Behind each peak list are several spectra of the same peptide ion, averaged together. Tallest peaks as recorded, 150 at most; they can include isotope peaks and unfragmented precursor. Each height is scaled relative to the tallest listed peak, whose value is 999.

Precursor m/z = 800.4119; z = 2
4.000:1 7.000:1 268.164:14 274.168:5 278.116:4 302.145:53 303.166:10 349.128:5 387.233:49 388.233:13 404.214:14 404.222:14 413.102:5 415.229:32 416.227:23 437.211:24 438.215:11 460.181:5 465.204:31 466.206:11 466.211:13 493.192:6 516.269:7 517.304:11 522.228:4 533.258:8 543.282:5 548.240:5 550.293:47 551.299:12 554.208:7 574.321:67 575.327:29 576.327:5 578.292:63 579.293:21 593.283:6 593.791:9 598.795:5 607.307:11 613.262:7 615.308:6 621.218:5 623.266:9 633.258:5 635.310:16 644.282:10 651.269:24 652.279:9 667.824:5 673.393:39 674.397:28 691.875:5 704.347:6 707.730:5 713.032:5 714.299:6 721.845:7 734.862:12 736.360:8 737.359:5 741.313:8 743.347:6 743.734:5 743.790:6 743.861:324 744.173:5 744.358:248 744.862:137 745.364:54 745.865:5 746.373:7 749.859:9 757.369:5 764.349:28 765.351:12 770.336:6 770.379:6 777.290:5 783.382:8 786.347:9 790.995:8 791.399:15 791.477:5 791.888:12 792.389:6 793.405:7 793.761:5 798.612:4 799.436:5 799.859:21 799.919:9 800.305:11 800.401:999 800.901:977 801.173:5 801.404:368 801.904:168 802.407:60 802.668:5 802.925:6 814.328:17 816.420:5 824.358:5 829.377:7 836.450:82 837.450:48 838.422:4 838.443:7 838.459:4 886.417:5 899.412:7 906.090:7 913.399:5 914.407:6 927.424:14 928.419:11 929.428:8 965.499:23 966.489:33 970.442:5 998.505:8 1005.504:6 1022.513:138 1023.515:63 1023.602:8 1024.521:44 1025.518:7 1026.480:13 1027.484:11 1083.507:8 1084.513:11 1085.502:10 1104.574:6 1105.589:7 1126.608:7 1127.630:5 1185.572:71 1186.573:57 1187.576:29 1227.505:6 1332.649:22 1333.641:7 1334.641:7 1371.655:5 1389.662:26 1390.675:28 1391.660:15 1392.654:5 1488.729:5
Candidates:
1. LPGFYGEYVGLTGAR	0.99
PTMs: none
Elemental formula: C75H110N18O21
Monoisotopic mass: 1598.8093 Da
Intensity explained: 88%
Peak identities:
* 800.401 = prec++
* 800.901 = prec++ isotope
* 801.404 = prec++ 2nd isotope
* 743.861 = y14++
* 744.358 = y14++ isotope
* 801.904 = prec++ 3rd isotope
* 1022.513 = y10
* 744.862 = y14++ 2nd isotope
* 836.450 = y8
* 1185.572 = y11
* 574.321 = y6
* 1023.515 = y10 isotope
* 578.292 = b5
* 1186.573 = y11 isotope
* 745.364 = y14++ 3rd isotope
* 302.145 = PGF internal
* 387.233 = a4
* 837.450 = y8 isotope
* 550.293 = a5
* 1024.521 = y10 2nd isotope
* 673.393 = y7
* 415.229 = b4
* 465.204 = PGFY internal
* 575.327 = y6 isotope
* 1187.576 = y11 2nd isotope
* 1390.675 = y13 isotope
* 764.349 = b7
* 674.397 = y7 isotope
* 1389.662 = y13
* 651.269 = PGFYGE internal
* 965.499 = y9
* 1332.649 = y12
* 579.293 = b5 isotope
* 635.310 = b6
* 791.399 = prec-H2O++
* 1391.660 = y13 2nd isotope
* 268.164 = b3
* 927.424 = b8
* 404.222 = y4
* 388.233 = a4 isotope
* 466.211 = PGFY internal isotope
* 1026.480 = b9
* 734.862 = y14-H2O++
* 551.299 = a5 isotope
* 765.351 = b7 isotope
* 791.888 = prec-NH3++
* 928.419 = b8 isotope
* 517.304 = y5
* 1027.484 = b9 isotope
* 466.206 = PGFY internal isotope
* 652.279 = PGFYGE internal isotope
* 736.360 = a7
* 929.428 = b8 2nd isotope
* 1083.507 = b10
* 899.412 = a8
* 1334.641 = y12 2nd isotope
* 838.443 = y8 2nd isotope
* 1025.518 = y10 3rd isotope
* 1333.641 = y12 isotope
* 792.389 = prec-NH3++ isotope
* 593.283 = y11++
* 1005.504 = y10-NH3
* 1392.654 = y13 3rd isotope
* 1371.655 = y13-H2O
* 737.359 = a7 isotope
* 576.327 = y6 2nd isotope
* 522.228 = PGFYG internal
* 838.459 = y8 2nd isotope

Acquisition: Species: Zea mays. Precursor fragmentation: CID.